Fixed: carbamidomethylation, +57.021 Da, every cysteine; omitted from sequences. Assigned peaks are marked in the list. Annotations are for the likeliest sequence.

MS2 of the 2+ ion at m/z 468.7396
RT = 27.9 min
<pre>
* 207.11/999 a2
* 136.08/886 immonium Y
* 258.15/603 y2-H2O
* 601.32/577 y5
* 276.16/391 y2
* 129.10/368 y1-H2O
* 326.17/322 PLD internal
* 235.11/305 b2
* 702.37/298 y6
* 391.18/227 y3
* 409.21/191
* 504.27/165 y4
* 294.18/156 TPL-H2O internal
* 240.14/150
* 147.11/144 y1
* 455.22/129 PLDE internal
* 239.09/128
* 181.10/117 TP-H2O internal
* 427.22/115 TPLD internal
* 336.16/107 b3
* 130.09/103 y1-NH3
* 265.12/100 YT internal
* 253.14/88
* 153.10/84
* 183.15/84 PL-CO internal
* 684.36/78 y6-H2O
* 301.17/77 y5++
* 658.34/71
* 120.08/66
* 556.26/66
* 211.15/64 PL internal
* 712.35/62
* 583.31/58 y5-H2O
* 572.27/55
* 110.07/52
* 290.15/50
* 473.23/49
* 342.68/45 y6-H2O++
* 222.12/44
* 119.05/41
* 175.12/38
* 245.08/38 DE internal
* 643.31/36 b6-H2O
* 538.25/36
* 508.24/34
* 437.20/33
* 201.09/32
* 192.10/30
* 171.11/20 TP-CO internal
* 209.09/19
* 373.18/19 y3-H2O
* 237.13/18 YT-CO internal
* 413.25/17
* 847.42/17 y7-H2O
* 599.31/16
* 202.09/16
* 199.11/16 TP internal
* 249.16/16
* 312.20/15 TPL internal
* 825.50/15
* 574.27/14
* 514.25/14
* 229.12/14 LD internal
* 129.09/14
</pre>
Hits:
  AYTPLDEK | near certain, 99%
Mass error: +4.9 ppm
Matched intensity: 81%

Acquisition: Sample from Homo sapiens. Fragmentation technique: HCD.